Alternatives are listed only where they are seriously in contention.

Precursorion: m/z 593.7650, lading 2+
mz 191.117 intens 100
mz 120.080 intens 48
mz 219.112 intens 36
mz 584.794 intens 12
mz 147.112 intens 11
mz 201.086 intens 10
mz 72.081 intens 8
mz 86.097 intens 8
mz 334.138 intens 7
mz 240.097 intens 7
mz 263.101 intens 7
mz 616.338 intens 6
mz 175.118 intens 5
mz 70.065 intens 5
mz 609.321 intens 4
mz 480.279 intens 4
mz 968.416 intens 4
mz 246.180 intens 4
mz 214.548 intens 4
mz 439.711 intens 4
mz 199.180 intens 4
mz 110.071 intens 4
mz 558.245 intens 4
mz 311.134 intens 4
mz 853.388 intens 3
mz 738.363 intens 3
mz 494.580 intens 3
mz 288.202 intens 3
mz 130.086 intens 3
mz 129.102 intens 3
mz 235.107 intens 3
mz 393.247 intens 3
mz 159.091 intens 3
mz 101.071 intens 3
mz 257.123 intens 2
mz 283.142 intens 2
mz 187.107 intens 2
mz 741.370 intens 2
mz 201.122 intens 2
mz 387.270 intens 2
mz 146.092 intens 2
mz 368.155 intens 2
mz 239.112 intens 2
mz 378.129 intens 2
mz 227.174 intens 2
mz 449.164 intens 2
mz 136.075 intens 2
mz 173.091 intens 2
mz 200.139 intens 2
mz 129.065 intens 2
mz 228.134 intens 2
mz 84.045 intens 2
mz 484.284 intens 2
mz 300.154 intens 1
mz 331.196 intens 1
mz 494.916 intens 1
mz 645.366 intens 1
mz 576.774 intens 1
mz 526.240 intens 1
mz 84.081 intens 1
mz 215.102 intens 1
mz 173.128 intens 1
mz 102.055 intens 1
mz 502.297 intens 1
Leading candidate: AFDDEESFVK (0.99)
Intensity explained: 67%
Protein: dihydroxy-acid dehydratase (CNAG_05497, J9VWV5)
Residues: 446-455
Measured neutral mass: 1185.515 Da
Order not shown by the fragments: none
Annotation: 72.081: immonium V; 84.045: immonium E-18; 84.081: immonium K-17; 102.055: immonium E; 120.080: immonium F; 129.102: y1-18; 130.086: y1-17; 147.112: y1; 191.117: a2; 219.112: b2; 235.107: int(SF); 246.180: y2; 263.101: int(FD); 334.138: b3; 378.129: int(FDD); 393.247: y3; 449.164: b4; 480.279: y4; 558.245: y9^2; 609.321: y5; 738.363: y6; 853.388: y7; 968.416: y8

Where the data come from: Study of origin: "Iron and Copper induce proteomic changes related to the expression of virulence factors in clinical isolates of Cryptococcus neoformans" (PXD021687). Source organism: Cryptococcus neoformans VNI. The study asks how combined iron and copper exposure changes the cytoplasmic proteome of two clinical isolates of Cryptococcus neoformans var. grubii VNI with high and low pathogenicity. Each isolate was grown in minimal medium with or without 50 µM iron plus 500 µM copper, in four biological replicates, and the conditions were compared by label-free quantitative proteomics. The sample: strain: clinical isolate 2807 (VNI); material: cytoplasmic protein extract of yeast cells; medium: minimal medium. The digest was prepared with trypsin. These spectra were measured on Q Exactive HF.